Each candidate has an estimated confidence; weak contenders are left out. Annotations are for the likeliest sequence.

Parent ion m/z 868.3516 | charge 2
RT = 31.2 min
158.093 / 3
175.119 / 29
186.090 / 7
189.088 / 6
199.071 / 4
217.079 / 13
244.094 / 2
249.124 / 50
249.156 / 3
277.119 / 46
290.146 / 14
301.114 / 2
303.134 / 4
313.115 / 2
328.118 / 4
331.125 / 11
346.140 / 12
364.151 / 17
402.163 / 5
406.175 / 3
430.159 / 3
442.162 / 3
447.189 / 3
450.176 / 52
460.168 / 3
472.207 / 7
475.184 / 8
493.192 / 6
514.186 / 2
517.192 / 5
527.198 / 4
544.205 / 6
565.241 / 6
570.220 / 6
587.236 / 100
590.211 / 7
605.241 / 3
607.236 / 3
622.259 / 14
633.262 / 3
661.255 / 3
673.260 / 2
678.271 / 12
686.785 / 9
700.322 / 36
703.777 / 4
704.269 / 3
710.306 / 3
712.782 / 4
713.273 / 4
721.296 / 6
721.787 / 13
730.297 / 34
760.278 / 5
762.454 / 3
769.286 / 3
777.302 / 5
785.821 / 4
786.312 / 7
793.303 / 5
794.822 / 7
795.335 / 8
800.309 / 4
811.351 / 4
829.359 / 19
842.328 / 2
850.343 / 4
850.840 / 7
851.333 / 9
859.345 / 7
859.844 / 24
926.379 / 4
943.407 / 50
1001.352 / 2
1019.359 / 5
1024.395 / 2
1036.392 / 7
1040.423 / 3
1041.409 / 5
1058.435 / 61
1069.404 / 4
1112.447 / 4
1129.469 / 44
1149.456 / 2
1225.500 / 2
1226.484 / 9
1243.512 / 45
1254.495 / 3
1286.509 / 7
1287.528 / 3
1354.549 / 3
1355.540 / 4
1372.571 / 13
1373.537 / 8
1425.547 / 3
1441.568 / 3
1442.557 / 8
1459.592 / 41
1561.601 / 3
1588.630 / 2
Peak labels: 158.093 [y_1-NH3], 175.119 [y_1], 244.094 [int. EN], 249.124 [a_2], 277.119 [b_2], 290.146 [y_2], 301.114 [int. NAD], 313.115 [int. SEN-H2O], 331.125 [int. SEN], 346.140 [b_3-H2O], 364.151 [b_3], 402.163 [int. SENA], 430.159 [int. ENAD], 450.176 [y_3], 460.168 [int. ESEN], 472.207 [y_7 2+], 475.184 [b_4-H2O], 493.192 [b_4], 565.241 [y_9 2+], 587.236 [y_4], 590.211 [b_5-NH3], 607.236 [b_5], 622.259 [y_10 2+], 661.255 [b_6-NH3], 678.271 [b_6], 686.785 [y_11 2+], 700.322 [y_5], 721.296 [y_12-H2O 2+], 721.787 [y_12-NH3 2+], 730.297 [y_12 2+], 785.821 [y_13-H2O 2+], 786.312 [y_13-NH3 2+], 793.303 [b_7], 794.822 [y_13 2+], 811.351 [y_6-H2O], 829.359 [y_6], 859.345 [precursor-H2O 2+], 859.844 [precursor-NH3 2+], 926.379 [y_7-NH3], 943.407 [y_7], 1019.359 [b_9-NH3], 1036.392 [b_9], 1040.423 [y_8-H2O], 1041.409 [y_8-NH3], 1058.435 [y_8], 1112.447 [y_9-NH3], 1129.469 [y_9], 1225.500 [y_10-H2O], 1226.484 [y_10-NH3], 1243.512 [y_10], 1354.549 [y_11-H2O], 1355.540 [y_11-NH3], 1372.571 [y_11], 1441.568 [y_12-H2O], 1442.557 [y_12-NH3], 1459.592 [y_12], 1561.601 [b_13], 1588.630 [y_13]
Candidate: FESENADNEIHC(cam)DR [99%]
Modifications: carbamidomethylation on C12; Mass error: -1.0 ppm; Share of listed intensity explained: 83%; Residues the ladder does not order: none

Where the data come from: The sample under study is from Mus musculus. Conditions of this sample: genotype: wild type; material: platelet releasate; treatment: thrombin 0.5 U/ml; time: 5 min; sex: male. The protease used was trypsin. Instrument: Q Exactive HF (fragmentation by HCD).